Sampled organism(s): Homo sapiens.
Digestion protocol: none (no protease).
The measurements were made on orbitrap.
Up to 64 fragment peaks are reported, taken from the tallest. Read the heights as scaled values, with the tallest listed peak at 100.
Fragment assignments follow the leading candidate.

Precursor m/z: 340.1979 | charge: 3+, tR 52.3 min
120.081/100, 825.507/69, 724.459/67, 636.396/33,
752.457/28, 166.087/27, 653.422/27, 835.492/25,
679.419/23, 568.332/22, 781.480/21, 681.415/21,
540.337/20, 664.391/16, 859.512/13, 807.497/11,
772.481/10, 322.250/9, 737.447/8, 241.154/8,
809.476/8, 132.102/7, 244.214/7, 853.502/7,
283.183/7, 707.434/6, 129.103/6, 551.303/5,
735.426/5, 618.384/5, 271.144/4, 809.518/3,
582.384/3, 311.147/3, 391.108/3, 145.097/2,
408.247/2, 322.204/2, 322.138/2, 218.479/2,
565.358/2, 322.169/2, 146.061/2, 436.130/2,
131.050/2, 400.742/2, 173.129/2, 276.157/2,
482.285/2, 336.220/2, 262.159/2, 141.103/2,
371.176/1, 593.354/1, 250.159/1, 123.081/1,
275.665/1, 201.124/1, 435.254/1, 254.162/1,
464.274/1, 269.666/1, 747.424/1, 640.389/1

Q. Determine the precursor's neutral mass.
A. 1017.572 Da, the result of (m/z minus 1.00728) times 3.

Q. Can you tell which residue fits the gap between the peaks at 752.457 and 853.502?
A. For a gap of 101.045, the match is threonine (T), with residue mass 101.048.

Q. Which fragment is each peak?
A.
ion	m/z
y1 +F	166.09
b4++	241.15
b5 +S	568.33
b6 +I	681.42
b7 +A	752.46
b8 +T	853.50
b4-NH3	464.27
b5-NH3	551.30
b5-H2O++	275.67
b5-NH3++	276.16
b6-NH3	664.39
b7-NH3	735.43
b8-H2O	835.49
a2	141.10
a5	540.34
a6	653.42
a7	724.46
a8	825.51
F immonium	120.08

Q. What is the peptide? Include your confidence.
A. APRRSIATF, probability 99%

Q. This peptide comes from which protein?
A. Polyunsaturated fatty acid lipoxygenase ALOX15B (ALOX15B, O15296), residues 632 to 640.

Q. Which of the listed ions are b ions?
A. b4, b5, b6, b7 and b8.

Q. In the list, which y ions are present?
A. y1.